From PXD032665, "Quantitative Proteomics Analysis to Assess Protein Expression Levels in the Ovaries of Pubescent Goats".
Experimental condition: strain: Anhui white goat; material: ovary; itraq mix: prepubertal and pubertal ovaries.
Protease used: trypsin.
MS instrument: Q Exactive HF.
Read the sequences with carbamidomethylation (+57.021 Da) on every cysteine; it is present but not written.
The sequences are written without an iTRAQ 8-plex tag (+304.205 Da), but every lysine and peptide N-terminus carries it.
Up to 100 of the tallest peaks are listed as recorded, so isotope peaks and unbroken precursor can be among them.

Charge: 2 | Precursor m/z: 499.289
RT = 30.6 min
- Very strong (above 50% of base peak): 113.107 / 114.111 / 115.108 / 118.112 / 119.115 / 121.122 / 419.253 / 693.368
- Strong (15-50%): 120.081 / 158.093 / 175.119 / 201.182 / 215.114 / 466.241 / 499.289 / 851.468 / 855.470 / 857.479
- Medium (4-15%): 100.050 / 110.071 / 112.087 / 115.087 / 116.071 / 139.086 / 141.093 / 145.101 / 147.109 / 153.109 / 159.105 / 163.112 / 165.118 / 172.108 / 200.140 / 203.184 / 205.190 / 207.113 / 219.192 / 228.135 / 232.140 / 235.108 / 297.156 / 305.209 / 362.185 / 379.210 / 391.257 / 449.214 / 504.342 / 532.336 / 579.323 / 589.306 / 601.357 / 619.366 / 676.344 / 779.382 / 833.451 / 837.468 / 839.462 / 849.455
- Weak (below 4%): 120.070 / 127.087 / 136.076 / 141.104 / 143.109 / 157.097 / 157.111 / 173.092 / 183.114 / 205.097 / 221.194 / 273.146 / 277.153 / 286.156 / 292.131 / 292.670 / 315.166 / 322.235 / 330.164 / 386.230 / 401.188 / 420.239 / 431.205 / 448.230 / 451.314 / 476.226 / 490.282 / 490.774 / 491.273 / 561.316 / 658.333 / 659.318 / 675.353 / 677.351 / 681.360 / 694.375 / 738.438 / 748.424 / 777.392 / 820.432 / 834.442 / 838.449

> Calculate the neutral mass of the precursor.
Evaluating 2 × (m/z − 1.00728) gives 996.563 Da.

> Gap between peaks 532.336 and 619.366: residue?
Peak-to-peak difference 87.030; matches serine (S), residue mass 87.032.

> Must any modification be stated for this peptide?
No, there is none to report.

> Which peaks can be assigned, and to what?
112.087,immonium R-NH3
113.107,reporter ion
114.111,reporter ion
115.108,reporter ion
118.112,reporter ion
119.115,reporter ion
121.122,reporter ion
158.093,y1-NH3+
175.119,y1+
215.114,y2-NH3+
232.140,y2+
292.131,SFG internal
362.185,y3-NH3+
379.210,y3+
391.257,a2+
419.253,b2+
448.230,y4-H2O+
449.214,y4-NH3+
466.241,y4+
490.282,p-H2O++
490.774,p-NH3++
491.273,p-NH3++ M+1
499.289,p++
504.342,a3+
532.336,b3+
561.316,y5-H2O+
579.323,y5+
601.357,b4-H2O+
619.366,b4+
748.424,b5-H2O+

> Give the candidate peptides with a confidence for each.
GGISFGR (98%)

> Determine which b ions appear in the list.
b2, b3 and b4.

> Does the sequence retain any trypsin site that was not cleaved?
There are none.